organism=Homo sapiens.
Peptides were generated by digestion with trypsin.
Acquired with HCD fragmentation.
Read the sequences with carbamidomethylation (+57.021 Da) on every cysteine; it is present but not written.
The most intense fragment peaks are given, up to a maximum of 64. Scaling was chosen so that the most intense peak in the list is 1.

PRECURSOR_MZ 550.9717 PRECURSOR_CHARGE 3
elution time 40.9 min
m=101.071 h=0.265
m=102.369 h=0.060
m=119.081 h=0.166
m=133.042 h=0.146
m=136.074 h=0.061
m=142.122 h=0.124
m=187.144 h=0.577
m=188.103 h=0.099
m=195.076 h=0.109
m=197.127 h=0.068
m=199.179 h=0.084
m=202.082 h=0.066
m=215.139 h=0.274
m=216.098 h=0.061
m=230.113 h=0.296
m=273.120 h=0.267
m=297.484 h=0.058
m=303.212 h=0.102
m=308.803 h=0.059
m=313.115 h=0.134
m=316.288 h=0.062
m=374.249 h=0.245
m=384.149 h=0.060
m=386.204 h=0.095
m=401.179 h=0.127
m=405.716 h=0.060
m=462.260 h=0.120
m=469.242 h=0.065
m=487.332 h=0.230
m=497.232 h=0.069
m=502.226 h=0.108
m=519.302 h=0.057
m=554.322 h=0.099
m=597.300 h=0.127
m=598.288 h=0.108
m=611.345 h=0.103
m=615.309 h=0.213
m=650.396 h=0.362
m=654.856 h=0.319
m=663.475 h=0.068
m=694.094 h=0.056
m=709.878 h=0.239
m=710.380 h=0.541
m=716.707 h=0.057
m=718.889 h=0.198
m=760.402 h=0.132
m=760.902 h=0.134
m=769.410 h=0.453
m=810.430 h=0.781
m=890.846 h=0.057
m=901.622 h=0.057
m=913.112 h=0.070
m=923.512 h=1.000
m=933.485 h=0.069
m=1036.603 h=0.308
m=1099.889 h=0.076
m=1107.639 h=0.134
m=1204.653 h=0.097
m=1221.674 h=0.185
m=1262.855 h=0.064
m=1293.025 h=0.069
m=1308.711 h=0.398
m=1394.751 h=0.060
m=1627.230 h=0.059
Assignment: ITQSNAILCYIARK
Reliability: high
Could also be: none in contention
PTMs: only the fixed ones; Elemental formula: C72H123N21O21S; Precursor mass error: +0.6 ppm; Bond coverage: 12 of 13; Measured neutral mass: 1649.893 Da; Stretches of unproven order: R13-K14
Peak assignments:
m=101.071 h=0.265 imm(Q)
m=102.369 h=0.060 ?
m=119.081 h=0.166 ?
m=133.042 h=0.146 imm(C(cam))
m=136.074 h=0.061 imm(Y)
m=142.122 h=0.124 ?
m=187.144 h=0.577 a2
m=188.103 h=0.099 int(QS-CO)
m=195.076 h=0.109 ?
m=197.127 h=0.068 b2-H2O
m=199.179 h=0.084 ?
m=202.082 h=0.066 int(SN)
m=215.139 h=0.274 b2
m=216.098 h=0.061 int(QS)
m=230.113 h=0.296 int(TQ)
m=273.120 h=0.267 int(SNA)
m=297.484 h=0.058 ?
m=303.212 h=0.102 y2
m=308.803 h=0.059 ?
m=313.115 h=0.134 ?
m=316.288 h=0.062 ?
m=374.249 h=0.245 y3
m=384.149 h=0.060 ?
m=386.204 h=0.095 int(SNAI)
m=401.179 h=0.127 int(QSNA)
m=405.716 h=0.060 y6^2
m=462.260 h=0.120 y7^2
m=469.242 h=0.065 ?
m=487.332 h=0.230 y4
m=497.232 h=0.069 ?
m=502.226 h=0.108 ?
m=519.302 h=0.057 ?
m=554.322 h=0.099 y9^2
m=597.300 h=0.127 b6-H2O
m=598.288 h=0.108 b6-NH3
m=611.345 h=0.103 y10^2
m=615.309 h=0.213 b6
m=650.396 h=0.362 y5
m=654.856 h=0.319 y11^2
m=663.475 h=0.068 ?
m=694.094 h=0.056 ?
m=709.878 h=0.239 y12-H2O^2
m=710.380 h=0.541 b7-H2O
m=716.707 h=0.057 ?
m=718.889 h=0.198 y12^2
m=760.402 h=0.132 y13-H2O^2
m=760.902 h=0.134 y13-NH3^2
m=769.410 h=0.453 y13^2
m=810.430 h=0.781 y6
m=890.846 h=0.057 ?
m=901.622 h=0.057 ?
m=913.112 h=0.070 ?
m=923.512 h=1.000 y7
m=933.485 h=0.069 ?
m=1036.603 h=0.308 y8
m=1099.889 h=0.076 ?
m=1107.639 h=0.134 y9
m=1204.653 h=0.097 y10-NH3
m=1221.674 h=0.185 y10
m=1262.855 h=0.064 ?
m=1293.025 h=0.069 ?
m=1308.711 h=0.398 y11
m=1394.751 h=0.060 ?
m=1627.230 h=0.059 ?